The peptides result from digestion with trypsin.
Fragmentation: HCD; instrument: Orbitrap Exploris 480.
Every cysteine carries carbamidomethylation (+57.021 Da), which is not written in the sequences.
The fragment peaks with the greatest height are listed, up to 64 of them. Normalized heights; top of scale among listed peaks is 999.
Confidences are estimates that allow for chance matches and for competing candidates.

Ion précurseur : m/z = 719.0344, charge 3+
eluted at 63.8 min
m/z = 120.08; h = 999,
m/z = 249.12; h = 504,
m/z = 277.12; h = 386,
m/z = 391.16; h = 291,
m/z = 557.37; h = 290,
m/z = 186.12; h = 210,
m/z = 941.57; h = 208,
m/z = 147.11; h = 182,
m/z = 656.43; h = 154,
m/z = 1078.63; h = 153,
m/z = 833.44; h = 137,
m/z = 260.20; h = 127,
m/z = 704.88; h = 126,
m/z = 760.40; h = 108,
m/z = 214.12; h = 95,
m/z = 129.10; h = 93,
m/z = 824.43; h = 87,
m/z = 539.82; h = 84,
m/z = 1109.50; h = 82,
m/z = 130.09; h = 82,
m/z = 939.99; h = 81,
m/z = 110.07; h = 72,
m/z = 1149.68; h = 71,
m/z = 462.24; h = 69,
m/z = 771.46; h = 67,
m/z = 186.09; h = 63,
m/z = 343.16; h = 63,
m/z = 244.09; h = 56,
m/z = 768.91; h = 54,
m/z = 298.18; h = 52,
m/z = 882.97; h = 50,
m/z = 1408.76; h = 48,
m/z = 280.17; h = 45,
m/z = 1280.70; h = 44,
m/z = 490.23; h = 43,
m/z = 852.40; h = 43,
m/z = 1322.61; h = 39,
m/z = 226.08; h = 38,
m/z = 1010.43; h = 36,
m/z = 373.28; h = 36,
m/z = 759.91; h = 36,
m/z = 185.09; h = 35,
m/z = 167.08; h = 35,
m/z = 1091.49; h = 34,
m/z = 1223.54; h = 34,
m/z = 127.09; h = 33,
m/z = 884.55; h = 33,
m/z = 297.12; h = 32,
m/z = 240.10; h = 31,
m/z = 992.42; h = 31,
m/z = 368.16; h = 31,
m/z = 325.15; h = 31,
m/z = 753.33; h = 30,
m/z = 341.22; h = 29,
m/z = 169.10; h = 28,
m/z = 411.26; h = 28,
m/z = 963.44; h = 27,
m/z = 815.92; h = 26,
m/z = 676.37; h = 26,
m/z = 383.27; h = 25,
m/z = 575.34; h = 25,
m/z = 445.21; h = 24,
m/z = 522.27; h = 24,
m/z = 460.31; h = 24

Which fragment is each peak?
y1 +K = 147.11, y2 +I = 260.20, y3 +L = 373.28, y4 +S = 460.31, y5 +P = 557.37, y6 +V = 656.43, y7 +D = 771.46, y8 +I = 884.55, y9 +G = 941.57, y10 +H = 1078.63, y10^2 = 539.82, y11^2 +A = 575.34, y12 +M = 1280.70, y13^2 +A = 676.37, y14 +G = 1408.76, y14^2 = 704.88, y15^2 +Q = 768.91, y16^2 +E = 833.44, y17^2 +V = 882.97, y18^2 +N = 939.99, b2 +FE = 277.12, b3 +N = 391.16, b4 +V = 490.23, y1-18 = 129.10, y1-17 = 130.09, y15-18^2 = 759.91, y15-17^2 = 760.40, y16-18^2 = 824.43, a2 = 249.12, a4 = 462.24, internal-PS-18 = 167.08, internal-PS = 185.09, internal-NV-28 = 186.12, internal-NV = 214.12, internal-EN-18 = 226.08, internal-EN = 244.09, internal-PSL-18 = 280.17, internal-PSL = 298.18, internal-ENV-18 = 325.15, internal-ENV = 343.16, internal-PSLI = 411.26, imm. H = 110.07, imm. F = 120.08

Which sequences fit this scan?
FENVEQGAMAHGIDVPSLIK
ID confidence: confident

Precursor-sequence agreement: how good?
m/z calculated: 719.0333. Resulting error: +1.6 ppm.

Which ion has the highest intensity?
m/z 120.08 = imm. F; the immonium ion of phenylalanine.

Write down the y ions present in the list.
y1, y2, y3, y4, y5, y6, y7, y8, y9, y10, y11, y12, y13, y14, y15, y16, y17 and y18.